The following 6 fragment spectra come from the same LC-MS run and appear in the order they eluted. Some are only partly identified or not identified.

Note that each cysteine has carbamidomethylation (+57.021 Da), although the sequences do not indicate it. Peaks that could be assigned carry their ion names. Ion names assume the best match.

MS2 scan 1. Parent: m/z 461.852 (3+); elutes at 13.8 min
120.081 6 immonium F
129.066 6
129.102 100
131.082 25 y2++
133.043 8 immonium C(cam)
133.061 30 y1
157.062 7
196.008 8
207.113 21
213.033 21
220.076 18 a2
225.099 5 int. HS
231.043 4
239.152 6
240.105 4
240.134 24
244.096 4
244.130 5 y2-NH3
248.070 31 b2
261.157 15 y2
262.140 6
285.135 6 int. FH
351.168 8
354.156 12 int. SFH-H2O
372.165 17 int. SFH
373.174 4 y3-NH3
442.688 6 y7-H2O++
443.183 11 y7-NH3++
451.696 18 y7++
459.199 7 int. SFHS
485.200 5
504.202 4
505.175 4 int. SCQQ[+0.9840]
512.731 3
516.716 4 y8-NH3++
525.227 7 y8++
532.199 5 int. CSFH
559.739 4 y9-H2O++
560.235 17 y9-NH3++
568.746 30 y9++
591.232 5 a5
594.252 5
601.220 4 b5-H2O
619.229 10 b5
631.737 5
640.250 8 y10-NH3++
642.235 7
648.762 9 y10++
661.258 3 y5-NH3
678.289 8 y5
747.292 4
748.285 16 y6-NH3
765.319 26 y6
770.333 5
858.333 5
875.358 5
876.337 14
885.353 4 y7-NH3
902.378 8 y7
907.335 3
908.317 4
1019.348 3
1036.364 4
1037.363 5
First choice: SCSFHSCQQ[+0.9840]KN
Posterior probability: 85%
Alternative assignments: SCSFHSCQ[+0.9840]QKN (prob. 10%)
Localization is not certain.
Mods: deamidation on Q9 | Neutral mass: 1382.534 Da

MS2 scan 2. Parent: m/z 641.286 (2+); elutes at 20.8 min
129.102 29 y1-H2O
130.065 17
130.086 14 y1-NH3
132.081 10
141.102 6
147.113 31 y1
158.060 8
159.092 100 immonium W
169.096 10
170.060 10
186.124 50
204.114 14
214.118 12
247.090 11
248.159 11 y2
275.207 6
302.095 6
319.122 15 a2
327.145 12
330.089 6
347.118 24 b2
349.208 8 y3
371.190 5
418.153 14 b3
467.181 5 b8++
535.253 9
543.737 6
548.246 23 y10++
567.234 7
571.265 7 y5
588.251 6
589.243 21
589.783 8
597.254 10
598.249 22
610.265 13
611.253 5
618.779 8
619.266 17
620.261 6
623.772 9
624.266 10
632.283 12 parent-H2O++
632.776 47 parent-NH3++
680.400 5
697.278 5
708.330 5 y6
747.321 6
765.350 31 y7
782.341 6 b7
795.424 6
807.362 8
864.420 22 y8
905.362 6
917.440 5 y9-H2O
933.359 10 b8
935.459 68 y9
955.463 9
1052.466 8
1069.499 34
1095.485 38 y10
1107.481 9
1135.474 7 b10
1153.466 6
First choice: WCAVGHAETTK and a sodium ion in place of a proton (+21.982 Da), position not fixed by the fragments
Posterior probability: 90%
Neutral mass: 1280.557 Da

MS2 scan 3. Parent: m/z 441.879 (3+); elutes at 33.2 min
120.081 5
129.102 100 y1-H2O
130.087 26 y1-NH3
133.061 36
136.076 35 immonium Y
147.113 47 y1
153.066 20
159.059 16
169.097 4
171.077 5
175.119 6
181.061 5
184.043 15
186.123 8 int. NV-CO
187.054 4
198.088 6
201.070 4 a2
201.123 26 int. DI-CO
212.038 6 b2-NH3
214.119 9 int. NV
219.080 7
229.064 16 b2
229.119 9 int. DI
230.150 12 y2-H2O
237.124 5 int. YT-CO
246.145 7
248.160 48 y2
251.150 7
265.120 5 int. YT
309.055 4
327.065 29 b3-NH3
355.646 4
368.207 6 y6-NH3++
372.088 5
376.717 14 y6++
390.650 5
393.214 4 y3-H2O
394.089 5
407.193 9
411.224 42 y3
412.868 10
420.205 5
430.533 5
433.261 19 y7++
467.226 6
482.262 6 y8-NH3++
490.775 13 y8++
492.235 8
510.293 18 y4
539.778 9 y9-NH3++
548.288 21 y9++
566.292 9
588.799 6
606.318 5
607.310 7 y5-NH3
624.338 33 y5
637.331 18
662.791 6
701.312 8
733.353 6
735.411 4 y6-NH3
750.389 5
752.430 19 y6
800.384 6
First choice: N[-17.0265]MDDIKNVYTK
Posterior probability: 75%
Neutral mass: 1322.615 Da

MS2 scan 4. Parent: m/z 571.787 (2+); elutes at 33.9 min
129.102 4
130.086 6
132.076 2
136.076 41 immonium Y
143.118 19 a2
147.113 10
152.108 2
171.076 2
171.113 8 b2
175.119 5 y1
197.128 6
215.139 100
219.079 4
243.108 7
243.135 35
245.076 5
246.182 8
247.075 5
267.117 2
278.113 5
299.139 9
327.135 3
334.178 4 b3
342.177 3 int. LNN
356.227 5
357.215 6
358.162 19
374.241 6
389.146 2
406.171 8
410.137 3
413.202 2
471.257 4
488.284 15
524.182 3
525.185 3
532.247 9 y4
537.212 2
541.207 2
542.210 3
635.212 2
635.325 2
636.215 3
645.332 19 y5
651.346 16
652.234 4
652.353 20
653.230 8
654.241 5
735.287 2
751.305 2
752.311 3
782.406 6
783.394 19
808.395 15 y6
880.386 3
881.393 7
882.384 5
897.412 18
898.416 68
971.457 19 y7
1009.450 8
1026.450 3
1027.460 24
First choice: AVYYLNNER as its M+1 isotope
Posterior probability: 80%
Neutral mass: 1141.559 Da (M+1 peak)

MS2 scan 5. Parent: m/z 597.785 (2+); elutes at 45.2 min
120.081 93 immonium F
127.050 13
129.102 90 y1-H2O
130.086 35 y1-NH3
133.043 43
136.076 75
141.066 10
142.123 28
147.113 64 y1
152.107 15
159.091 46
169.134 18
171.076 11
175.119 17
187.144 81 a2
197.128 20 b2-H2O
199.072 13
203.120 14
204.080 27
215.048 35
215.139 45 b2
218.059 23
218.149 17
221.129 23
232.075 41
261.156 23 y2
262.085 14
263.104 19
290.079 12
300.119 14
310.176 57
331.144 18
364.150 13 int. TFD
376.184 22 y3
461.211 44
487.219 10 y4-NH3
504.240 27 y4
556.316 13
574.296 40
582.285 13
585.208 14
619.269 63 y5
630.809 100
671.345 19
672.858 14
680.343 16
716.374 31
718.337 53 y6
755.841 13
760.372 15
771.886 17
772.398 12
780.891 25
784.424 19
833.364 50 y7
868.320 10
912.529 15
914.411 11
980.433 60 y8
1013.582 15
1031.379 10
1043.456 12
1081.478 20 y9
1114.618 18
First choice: LTFDVN[+0.9840]QDNK
Posterior probability: 95%
Mods: deamidation on N6 | Protein match: Alpha-2-macroglobulin (LOC127362165, A0A8P4G730) | Species: Dicentrarchus labrax | Neutral mass: 1193.555 Da

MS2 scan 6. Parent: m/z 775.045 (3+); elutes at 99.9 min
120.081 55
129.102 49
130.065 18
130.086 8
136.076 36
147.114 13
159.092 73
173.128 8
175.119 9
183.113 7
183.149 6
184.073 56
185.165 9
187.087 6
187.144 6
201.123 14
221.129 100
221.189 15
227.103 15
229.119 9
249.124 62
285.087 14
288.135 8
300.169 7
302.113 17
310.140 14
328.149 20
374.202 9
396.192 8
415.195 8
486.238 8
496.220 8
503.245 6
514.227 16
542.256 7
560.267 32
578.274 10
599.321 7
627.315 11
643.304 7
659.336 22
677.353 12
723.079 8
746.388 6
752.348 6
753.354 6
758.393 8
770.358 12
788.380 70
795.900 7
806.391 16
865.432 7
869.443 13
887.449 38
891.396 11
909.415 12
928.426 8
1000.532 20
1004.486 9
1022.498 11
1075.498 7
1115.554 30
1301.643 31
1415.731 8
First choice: none found
Neutral mass: 2322.113 Da

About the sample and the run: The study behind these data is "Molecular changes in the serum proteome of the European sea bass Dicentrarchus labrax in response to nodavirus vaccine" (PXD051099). The sample under study is from Dicentrarchus labrax. The sample was digested using trypsin. The mass spectrometer used for acquisition was Orbitrap Exploris 480.